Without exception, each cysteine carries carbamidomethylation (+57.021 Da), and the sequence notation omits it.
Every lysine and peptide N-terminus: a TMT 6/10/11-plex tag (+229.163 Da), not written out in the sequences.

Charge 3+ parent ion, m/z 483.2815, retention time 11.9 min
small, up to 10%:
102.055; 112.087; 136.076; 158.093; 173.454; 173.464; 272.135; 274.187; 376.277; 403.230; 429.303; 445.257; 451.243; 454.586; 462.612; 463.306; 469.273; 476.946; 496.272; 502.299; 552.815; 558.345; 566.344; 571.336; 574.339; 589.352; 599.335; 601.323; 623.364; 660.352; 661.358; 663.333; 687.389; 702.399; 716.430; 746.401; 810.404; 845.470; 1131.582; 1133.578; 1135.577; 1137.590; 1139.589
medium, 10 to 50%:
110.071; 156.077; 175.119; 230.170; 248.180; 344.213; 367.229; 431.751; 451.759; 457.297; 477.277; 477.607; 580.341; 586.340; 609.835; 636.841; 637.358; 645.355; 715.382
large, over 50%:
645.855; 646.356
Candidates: {"NLEESKNR": "99%"}
Mods: only the fixed ones; Monoisotopic mass: 1446.8196 Da; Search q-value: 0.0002; From protein: Mitochondria-eating protein (SPATA18, Q8TC71); Protein's organism: Homo sapiens
Fragment ions: 102.055 is E immonium, 112.087 is R-NH3 immonium, 158.093 is y1-NH3, 175.119 is y1, 230.170 is cleaved tag, 272.135 is y2-NH3, 344.213 is b1, 367.229 is y4²⁺, 429.303 is a2, 431.751 is y5²⁺, 457.297 is b2, 477.277 is p-H2O³⁺, 477.607 is p-NH3³⁺, 496.272 is y6²⁺, 552.815 is y7²⁺, 558.345 is a3, 571.336 is b6-H2O²⁺, 574.339 is int. ESK, 580.341 is b6²⁺, 586.340 is b3, 637.358 is b7²⁺, 687.389 is a4, 715.382 is b4, 716.430 is y4-NH3, 845.470 is y5-NH3

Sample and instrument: The sample analysed here came from Homo sapiens. Experimental condition: material: sperm from semen; clinical group: normal. The protease used was trypsin. Instrument and fragmentation method: Orbitrap Fusion, HCD.